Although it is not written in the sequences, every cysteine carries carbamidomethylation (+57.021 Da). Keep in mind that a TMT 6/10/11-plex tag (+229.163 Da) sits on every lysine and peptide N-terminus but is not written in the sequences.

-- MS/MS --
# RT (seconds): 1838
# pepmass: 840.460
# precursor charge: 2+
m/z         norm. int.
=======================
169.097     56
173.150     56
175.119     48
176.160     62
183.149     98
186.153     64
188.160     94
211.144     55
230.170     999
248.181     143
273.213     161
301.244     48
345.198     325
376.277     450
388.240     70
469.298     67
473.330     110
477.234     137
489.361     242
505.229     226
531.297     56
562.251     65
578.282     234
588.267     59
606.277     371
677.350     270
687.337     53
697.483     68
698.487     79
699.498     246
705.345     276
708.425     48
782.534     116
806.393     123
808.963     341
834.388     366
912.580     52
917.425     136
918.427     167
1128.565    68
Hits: {"DCTVEM[+15.9949]PILK": "very high"}
Calculated mass: 1678.9040 Da
Matched intensity: 71%
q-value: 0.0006
Observed mass: 1678.905 Da
Residues whose order the peaks leave open: P7-I8
Identified fragments:
int. PI-CO: 183.149
int. PI: 211.144
cleaved tag: 230.170
b1: 345.198
y1: 376.277
a2: 477.234
y2: 489.361
b2: 505.229
a3: 578.282
b3-H2O: 588.267
b3: 606.277
a4: 677.350
b4-H2O: 687.337
y4: 699.498
b4: 705.345
y5-CH4SO: 782.534
a5: 806.393
b5: 834.388
b6-CH4SO: 917.425

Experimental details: Species of origin: Rattus norvegicus. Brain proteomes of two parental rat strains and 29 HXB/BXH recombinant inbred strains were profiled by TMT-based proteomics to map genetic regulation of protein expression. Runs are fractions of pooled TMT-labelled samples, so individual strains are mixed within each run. Sample conditions: material: whole brain. Protease used: trypsin. Acquisition details: instrument Orbitrap Fusion, fragmentation HCD.